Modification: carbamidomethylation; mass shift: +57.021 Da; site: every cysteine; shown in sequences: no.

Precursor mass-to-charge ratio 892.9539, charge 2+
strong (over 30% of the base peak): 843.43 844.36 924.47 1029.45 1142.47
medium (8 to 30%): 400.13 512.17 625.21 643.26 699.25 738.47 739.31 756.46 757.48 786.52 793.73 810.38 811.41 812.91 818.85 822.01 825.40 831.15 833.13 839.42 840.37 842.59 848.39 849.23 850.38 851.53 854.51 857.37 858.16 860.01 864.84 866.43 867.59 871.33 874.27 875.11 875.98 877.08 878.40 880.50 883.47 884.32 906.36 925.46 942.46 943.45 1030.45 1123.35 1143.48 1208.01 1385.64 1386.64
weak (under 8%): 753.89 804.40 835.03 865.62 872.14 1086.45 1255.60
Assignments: 400.13: y5, 699.25: y10, 1029.45: y14, 1142.47: y15 +L, 1255.60: y16 +I, 643.26: b6, 756.46: b7 +L, 1086.45: b11, 1385.64: b16, 512.17: b5-H2O, 825.40: b8-H2O, 924.47: b9-H2O, 625.21: b6-H2O or y9-NH3, 843.43: b8 or y12, 942.46: y13 or b9, 757.48: b7 isotope, 925.46: b9-H2O isotope, 1030.45: y14 isotope, 1386.64: b16 isotope
Candidates, best first:
- SVDDLILSVGSGGGGAPAAAA, probability 90%
PTMs: none | Molecular formula: C75H125N21O29 | Theoretical neutral mass: 1783.8952 Da | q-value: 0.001 | Specificity: one end was not made by the enzyme | Order not fixed by the main ion series: S1-L5, S8-S11, G12-A16, P17-A21

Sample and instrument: Only two runs are present: one labelled as a control and one labelled 'PDSSalt', probably a salt treatment or a different sample type. Enzyme used for proteolysis: trypsin. The data were collected using CID fragmentation. Fragment tolerance: 0.5 m/z.